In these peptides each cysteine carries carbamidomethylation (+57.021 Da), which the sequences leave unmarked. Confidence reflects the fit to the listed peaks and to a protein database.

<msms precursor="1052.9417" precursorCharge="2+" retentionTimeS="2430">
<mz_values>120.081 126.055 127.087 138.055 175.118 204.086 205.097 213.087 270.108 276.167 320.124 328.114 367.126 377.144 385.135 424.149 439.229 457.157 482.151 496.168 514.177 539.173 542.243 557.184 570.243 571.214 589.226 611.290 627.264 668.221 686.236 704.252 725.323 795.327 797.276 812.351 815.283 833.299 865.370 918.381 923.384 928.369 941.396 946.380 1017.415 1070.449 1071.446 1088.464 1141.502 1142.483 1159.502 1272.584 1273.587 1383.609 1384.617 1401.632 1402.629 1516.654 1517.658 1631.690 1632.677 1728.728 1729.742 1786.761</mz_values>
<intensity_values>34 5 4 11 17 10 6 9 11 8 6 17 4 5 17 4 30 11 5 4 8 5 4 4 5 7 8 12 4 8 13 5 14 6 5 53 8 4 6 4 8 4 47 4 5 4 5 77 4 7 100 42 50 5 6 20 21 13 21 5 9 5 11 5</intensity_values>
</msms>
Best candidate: FGDGPDDELAFESNGDYTR, probability 99%
Modifications: none
Precursor error: +1.5 ppm
Share of listed intensity explained: 87%
Bonds covered: 15 of 18
Observed mass: 2103.869 Da
Residues the ladder does not order: F1-G2, N14-D16
What each peak is: 120.081 (imm F); 175.118 (y1); 205.097 (b2); 213.087 (int. PD); 270.108 (int. DGP); 276.167 (y2); 320.124 (b3); 328.114 (int. PDD); 377.144 (b4); 385.135 (int. DGPD); 439.229 (y3); 457.157 (int. PDDE); 570.243 (int. PDDEL); 571.214 (b6-H2O); 589.226 (b6); 686.236 (b7-H2O); 704.252 (b7); 725.323 (y6); 795.327 (y7-NH3); 812.351 (y7); 815.283 (b8-H2O); 833.299 (b8); 918.381 (a9); 923.384 (y8-H2O); 928.369 (b9-H2O); 941.396 (y8); 946.380 (b9); 1017.415 (b10); 1070.449 (y9-H2O); 1071.446 (y9-NH3); 1088.464 (y9); 1141.502 (y10-H2O); 1142.483 (y10-NH3); 1159.502 (y10); 1272.584 (y11); 1273.587 (y11 M+1); 1383.609 (y12-H2O); 1384.617 (y12-H2O M+1); 1401.632 (y12); 1402.629 (y12 M+1); 1516.654 (y13); 1517.658 (y13 M+1); 1631.690 (y14); 1728.728 (y15); 1729.742 (y15 M+1)

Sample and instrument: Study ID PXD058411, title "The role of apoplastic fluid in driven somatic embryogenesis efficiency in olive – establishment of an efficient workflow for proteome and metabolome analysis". The analysed material came from Olea europaea subsp. europaea. Digestion was done with trypsin. Measurements were performed with Orbitrap Exploris 240 as the instrument.